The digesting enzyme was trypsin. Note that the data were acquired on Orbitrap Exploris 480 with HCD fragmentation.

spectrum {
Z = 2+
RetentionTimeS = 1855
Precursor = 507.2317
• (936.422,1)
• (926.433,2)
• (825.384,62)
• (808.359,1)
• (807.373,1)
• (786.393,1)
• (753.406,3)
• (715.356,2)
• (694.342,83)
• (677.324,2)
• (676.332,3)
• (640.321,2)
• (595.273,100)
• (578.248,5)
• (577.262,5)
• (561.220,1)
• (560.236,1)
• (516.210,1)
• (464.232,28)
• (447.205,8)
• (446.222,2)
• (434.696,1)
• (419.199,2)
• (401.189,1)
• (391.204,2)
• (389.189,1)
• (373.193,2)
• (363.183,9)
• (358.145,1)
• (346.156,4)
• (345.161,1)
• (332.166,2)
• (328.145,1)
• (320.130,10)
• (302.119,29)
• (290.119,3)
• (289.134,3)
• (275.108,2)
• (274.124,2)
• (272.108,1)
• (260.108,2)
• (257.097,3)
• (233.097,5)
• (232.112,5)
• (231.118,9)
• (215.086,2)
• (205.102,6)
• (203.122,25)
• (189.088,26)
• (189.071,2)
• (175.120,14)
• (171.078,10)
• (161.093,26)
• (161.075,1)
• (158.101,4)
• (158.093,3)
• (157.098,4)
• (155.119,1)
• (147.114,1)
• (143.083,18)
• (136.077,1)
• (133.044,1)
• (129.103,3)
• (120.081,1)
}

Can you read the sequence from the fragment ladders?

Precursor m/z = 507.2317, charge = 2+, neutral mass = 1012.449 Da.

The y ions, taken from the C-terminus, build up from water plus a proton (19.018):
y1 175.120: +156.102 = R
y3 363.183: +188.063 = a gap consistent with G + M, or S + T
y4 464.232: +101.049 = T
y5 595.273: +131.041 = M
y6 694.342: +99.069 = V
y7 825.384: +131.042 = M
y8 926.433: +101.049 = T
Subtracting the last y ion from MH+: 87.02 = S

b series (read from the N-terminus; start 1.007, a proton):
b2 189.088: +188.081 = a gap consistent with G + M, or S + T
b3 320.130: +131.042 = M
b4 419.199: +99.069 = V

From these steps alone: STMVMT[gap 188.063]R.

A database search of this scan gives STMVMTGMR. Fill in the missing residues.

GM weighs 188.062, for the gap of 188.063.
The peptide's calculated mass is 1012.450 Da.

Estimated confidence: high
Fragment assignments: y1 at 175.120, y3 at 363.183, y4 at 464.232, y5 at 595.273, y6 at 694.342, y7 at 825.384, y8 at 926.433, b2 at 189.088, b3 at 320.130, b4 at 419.199, y1-NH3 at 158.093, y2-NH3 at 289.134, y3-NH3 at 346.156, y4-H2O at 446.222, y4-NH3 at 447.205, y5-H2O at 577.262, y5-NH3 at 578.248, y6-H2O at 676.332, y7-H2O at 807.373, y7-NH3 at 808.359, b2-H2O at 171.078, b3-H2O at 302.119, b4-H2O at 401.189, a2 at 161.093, a4 at 391.204, internal GM-CO at 161.075, internal GM at 189.071, internal MV-CO at 203.122, internal TM-CO at 205.102, internal TM-H2O at 215.086, internal MV at 231.118, internal TM at 233.097, internal MTG-H2O at 272.108, internal MTG at 290.119, internal TMV at 332.166, internal VMTG at 389.189